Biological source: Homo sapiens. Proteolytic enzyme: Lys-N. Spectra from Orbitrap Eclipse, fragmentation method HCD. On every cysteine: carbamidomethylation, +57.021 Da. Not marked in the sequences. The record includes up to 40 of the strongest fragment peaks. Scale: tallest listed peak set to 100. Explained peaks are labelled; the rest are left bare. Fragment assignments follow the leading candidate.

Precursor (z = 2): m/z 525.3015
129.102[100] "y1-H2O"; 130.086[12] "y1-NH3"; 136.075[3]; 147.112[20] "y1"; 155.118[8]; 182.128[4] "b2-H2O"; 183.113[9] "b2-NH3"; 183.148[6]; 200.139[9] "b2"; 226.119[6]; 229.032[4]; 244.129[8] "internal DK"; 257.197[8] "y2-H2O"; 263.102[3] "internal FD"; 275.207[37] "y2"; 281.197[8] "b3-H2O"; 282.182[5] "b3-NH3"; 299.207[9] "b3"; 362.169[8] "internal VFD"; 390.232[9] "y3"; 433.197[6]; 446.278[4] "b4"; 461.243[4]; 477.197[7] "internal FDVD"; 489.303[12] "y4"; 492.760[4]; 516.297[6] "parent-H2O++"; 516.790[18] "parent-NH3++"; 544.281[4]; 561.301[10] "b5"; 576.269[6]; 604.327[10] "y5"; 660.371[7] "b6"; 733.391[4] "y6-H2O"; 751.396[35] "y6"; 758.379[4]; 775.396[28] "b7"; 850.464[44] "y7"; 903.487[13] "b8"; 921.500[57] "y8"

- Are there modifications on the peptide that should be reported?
  Modifications to report: none.

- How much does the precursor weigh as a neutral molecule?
  1048.588 Da, from (m/z − 1.00728) × 2.

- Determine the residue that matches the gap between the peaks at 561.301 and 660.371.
  Taking the difference yields 99.070, in agreement with valine (V), residue mass 99.068.

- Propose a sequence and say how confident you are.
  KAVFDVDKK
Certainty: 0.99